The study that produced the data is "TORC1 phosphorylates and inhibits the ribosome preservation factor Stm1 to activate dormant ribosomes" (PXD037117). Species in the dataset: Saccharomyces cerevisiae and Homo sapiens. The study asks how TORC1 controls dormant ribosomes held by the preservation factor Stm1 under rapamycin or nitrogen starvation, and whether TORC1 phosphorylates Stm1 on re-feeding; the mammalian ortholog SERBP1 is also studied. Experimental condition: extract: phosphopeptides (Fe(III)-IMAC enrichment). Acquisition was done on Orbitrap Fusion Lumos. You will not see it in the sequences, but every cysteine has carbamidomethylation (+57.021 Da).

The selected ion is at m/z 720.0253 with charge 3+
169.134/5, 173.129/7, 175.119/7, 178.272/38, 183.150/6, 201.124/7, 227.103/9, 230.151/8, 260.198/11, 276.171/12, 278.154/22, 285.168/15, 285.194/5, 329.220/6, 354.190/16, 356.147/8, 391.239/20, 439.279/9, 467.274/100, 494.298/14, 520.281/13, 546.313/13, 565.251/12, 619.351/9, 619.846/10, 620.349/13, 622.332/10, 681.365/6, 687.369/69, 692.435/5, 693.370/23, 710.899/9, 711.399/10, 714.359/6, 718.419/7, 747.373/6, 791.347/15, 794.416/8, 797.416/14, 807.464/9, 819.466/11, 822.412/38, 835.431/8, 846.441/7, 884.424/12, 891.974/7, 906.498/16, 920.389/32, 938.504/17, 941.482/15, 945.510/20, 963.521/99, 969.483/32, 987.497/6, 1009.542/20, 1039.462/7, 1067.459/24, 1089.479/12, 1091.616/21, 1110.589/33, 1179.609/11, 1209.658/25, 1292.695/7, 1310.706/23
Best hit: RQS[Phospho]IPEEFKGSTVVELMK, very strong
Calculated mass: 2157.0541 Da; Bond coverage: 13 of 17; Observed mass: 2157.054 Da
Explained peaks:
  278.15 y2
  391.24 y3
  520.28 y4
  619.35 y5
  718.42 y6
  819.47 y7
  906.50 y8
  963.52 y9
  1091.62 y10
  546.31 y10^2
  619.85 y11^2
  797.42 y14^2
  285.17 b2
  565.25 b4
  791.35 b6
  920.39 b7
  1067.46 b8
  884.42 b15^2
  945.51 y9-H2O
  354.19 b3-H3PO4
  467.27 b4-H3PO4
  693.37 b6-H3PO4
  822.41 b7-H3PO4
  969.48 b8-H3PO4
  835.43 b15-H3PO4^2
  891.97 b16-H3PO4^2
  1039.46 a8
  687.37 prec-H3PO4^3
  173.13 TV-CO internal
  201.12 TV internal
  227.10 PE internal
  276.17 FK internal
  356.15 PEE internal
  620.35 y11^2 M+1